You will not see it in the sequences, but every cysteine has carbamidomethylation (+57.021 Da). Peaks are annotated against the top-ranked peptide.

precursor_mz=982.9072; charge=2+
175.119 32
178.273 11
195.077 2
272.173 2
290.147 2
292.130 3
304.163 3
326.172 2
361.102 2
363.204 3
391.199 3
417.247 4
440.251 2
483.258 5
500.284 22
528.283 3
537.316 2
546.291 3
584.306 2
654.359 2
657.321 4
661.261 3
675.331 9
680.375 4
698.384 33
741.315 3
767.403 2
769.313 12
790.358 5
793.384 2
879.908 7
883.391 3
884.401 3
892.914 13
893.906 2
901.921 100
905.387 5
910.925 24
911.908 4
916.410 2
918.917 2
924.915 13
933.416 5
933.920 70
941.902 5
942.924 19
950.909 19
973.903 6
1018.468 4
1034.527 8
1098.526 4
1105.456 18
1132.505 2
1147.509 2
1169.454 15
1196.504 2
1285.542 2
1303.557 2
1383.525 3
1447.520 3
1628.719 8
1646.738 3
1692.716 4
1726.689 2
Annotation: none made
Suggested sequence: no reliable match

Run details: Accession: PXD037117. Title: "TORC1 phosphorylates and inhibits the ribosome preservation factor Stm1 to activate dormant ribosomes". The study's record names Saccharomyces cerevisiae and Homo sapiens. The sample: extract: phosphopeptides (Fe(III)-IMAC enrichment). Instrument: Orbitrap Fusion Lumos.